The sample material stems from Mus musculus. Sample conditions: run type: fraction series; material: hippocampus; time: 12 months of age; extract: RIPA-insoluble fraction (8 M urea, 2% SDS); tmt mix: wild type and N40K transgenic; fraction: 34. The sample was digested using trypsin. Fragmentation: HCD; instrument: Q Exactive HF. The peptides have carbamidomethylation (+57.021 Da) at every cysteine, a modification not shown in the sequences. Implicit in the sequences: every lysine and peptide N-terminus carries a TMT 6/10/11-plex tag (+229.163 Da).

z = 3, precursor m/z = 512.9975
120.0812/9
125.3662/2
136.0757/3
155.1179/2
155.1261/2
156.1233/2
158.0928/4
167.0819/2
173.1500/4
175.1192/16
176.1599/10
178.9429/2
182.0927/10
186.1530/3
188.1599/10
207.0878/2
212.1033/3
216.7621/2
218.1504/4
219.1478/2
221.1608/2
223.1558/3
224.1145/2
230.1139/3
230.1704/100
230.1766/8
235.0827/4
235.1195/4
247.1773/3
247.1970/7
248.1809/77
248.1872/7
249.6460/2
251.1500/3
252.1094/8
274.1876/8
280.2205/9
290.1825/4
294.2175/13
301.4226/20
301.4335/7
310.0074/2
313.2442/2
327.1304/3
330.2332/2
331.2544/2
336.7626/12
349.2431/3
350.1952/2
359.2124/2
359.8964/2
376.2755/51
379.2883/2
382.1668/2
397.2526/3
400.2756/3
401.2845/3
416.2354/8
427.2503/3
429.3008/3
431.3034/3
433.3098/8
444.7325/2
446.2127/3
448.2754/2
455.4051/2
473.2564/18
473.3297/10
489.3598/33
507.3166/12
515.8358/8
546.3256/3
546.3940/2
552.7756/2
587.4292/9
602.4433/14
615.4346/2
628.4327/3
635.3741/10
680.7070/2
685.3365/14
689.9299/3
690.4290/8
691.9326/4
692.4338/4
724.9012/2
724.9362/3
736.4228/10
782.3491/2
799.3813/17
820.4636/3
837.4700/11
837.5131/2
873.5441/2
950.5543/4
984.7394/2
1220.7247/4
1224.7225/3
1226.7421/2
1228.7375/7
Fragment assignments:
ion	m/z
y1 +K	376.28
y2 +M	507.32
y3 +Q	635.37
y4 +T	736.42
y5 +T	837.47
y6 +I	950.55
b1 +K	587.43
b1++	294.22
b3++ +IT	401.28
b5++ +TQ	515.84
whole tag	230.17
Candidates:
1) KITTQMK (prob. 0.99)
Modified residues: only the fixed ones
Theoretical neutral mass: 1535.9678 Da
Bond coverage: 6 of 6
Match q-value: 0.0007
Measured neutral mass: 1535.971 Da
Stretches of unproven order: none